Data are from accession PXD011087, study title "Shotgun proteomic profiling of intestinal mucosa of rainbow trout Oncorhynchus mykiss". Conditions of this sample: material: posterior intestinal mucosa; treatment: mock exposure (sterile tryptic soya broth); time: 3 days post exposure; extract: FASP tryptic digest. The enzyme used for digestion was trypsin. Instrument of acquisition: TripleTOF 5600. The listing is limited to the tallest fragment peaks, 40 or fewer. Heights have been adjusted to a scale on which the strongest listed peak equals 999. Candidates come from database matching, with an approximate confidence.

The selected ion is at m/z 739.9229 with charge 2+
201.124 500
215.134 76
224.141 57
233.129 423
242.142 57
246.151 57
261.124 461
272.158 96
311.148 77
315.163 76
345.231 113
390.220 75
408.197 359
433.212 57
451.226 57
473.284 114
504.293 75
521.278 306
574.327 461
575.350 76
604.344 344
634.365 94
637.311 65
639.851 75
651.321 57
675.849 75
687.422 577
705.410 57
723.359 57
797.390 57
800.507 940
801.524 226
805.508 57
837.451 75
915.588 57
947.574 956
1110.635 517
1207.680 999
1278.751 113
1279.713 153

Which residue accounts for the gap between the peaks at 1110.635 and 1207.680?
gap=97.045; residue=proline (P); residue mass=97.053

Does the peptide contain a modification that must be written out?
Negative.

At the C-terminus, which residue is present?
It is arginine (R).

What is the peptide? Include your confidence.
SLAPYFLLTQAVR (high, 99%)

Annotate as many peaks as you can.
201.124 -> b2 | 233.129 -> int. PY-CO | 261.124 -> int. PY | 272.158 -> b3 | 345.231 -> y3 | 473.284 -> y4 | 521.278 -> int. PYFL | 574.327 -> y5 | 604.344 -> y10++ | 634.365 -> int. PYFLL | 687.422 -> y6 | 800.507 -> y7 | 947.574 -> y8 | 1110.635 -> y9 | 1207.680 -> y10